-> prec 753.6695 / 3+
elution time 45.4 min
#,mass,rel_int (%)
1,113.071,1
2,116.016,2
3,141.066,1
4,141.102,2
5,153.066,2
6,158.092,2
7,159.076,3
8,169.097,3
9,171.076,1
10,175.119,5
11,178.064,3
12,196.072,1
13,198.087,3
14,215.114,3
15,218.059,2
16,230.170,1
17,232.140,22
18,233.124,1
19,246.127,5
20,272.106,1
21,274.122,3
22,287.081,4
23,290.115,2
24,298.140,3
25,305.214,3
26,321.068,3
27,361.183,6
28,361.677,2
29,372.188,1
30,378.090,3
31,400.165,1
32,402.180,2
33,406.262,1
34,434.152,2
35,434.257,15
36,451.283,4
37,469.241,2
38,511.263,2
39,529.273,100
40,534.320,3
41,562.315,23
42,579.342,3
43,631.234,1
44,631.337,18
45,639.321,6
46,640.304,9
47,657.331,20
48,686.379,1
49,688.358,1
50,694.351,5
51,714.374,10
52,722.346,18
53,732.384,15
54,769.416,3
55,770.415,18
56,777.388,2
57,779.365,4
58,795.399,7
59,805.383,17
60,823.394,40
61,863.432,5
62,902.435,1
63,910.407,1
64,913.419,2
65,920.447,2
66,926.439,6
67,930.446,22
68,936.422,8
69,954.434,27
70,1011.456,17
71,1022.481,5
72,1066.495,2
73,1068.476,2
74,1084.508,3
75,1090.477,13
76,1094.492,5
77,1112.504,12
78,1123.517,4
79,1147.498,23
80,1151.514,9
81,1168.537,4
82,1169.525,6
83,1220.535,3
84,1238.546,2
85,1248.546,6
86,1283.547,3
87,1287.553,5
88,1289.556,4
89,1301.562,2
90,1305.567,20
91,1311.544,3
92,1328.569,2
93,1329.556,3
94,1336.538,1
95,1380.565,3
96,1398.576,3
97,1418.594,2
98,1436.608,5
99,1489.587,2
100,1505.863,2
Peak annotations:
y5: 529.273
b4: 823.394
b5: 954.434
y10: 1147.498
b2: 562.315
y2: 232.140
y8: 930.446
y12: 1305.567
y6: 657.331
y7: 770.415
b3: 722.346
b4-H2O: 805.383
b6: 1011.456
b1: 434.257
y9: 1090.477
b7: 1112.504
b8-H2O: 1151.514
y6-NH3: 640.304
b5-H2O: 936.422
a4: 795.399
y6-H2O: 639.321
y11: 1248.546
b8: 1169.525
y3: 361.183
a5: 926.439
internal C[+57.0215]L-CO: 246.127
y13: 1436.608
y1: 175.119
b7-H2O: 1094.492
y12-H2O: 1287.553
a3: 694.351
internal PAE: 298.140
b9: 1329.556
internal PA: 169.097
internal GT: 159.076
a7: 1084.508
y2-NH3: 215.114
b9-H2O: 1311.544
internal GC[+57.0215]C[+57.0215]: 378.090
internal C[+57.0215]L: 274.122
internal C[+57.0215]C[+57.0215]: 321.068
a2: 534.320
cleaved tag: 305.214
y1-NH3: 158.092
internal C[+57.0215]LQ: 402.180
y8-NH3: 913.419
internal PA-CO: 141.102
internal GC[+57.0215]: 218.059
b10: 1489.587
a9: 1301.562
y13-H2O: 1418.594
internal C[+57.0215]C[+57.0215]L: 434.152
internal TMG: 290.115
y5-H2O: 511.263
internal GT-H2O: 141.066
internal TMG-H2O: 272.106
a1: 406.262
Leading candidate: [+304.2071]-EQC[+57.0215]TMGTGC[+57.0215]C[+57.0215]LQPAEGR [almost certain, 99%]
Modified residues: a TMTpro tag on the N-terminus, carbamidomethylation on C3, carbamidomethylation on C9 and carbamidomethylation on C10
Bond coverage: 15 of 16
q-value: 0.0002
Observed mass: 2257.987 Da
Residues whose order the peaks leave open: P13-A14

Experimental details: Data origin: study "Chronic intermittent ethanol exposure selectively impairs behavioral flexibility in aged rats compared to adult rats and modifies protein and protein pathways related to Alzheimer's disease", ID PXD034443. Origin (species): Rattus norvegicus. Experimental condition: material: hippocampus; time: young adult (8 weeks old at start); tmt mix: ethanol gavage and water gavage rats; fraction: 12. Proteins were proteolysed with trypsin. The instrument in this experiment was Q Exactive HF.